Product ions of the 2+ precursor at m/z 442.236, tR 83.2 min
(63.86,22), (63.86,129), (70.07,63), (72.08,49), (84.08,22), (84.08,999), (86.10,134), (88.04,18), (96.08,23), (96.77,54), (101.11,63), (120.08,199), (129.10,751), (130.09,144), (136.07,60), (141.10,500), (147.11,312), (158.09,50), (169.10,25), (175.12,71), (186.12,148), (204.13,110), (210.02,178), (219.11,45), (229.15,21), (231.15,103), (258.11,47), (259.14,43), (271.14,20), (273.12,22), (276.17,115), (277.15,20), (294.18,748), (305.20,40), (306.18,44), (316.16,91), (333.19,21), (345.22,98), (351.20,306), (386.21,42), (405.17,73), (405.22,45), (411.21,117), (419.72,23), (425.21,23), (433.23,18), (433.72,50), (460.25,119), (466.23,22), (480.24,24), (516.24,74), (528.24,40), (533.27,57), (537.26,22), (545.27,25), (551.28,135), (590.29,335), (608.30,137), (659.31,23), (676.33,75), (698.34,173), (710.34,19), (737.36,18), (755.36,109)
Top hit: K[Carbamidomethyl]FAADFK (prob. 45%); or [Carbamidomethyl]-KFAADFK (prob. 30%)
Positional isomers that this scan does not fully resolve.
Marked peaks under the best match:
147.11  y1
294.18  y2
480.24  y4
551.28  y5
698.34  y6
333.19  b2
590.29  b5
737.36  b6
129.10  y1-H2O
130.09  y1-NH3
276.17  y2-H2O
277.15  y2-NH3
533.27  y5-H2O
316.16  b2-NH3
305.20  a2
433.23  precursor-H2O(2+)
433.72  precursor-NH3(2+)
258.11  AAD internal
84.08  immonium K-NH3
88.04  immonium D
101.11  immonium K
120.08  immonium F

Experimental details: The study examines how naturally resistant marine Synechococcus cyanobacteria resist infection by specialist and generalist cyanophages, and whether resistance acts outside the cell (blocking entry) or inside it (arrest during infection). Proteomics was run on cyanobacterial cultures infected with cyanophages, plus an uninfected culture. Experimental condition: organism: Synechococcus; treatment: cyanophage infection. Proteins were subjected to digestion with trypsin. Run on Q Exactive, fragmented with HCD.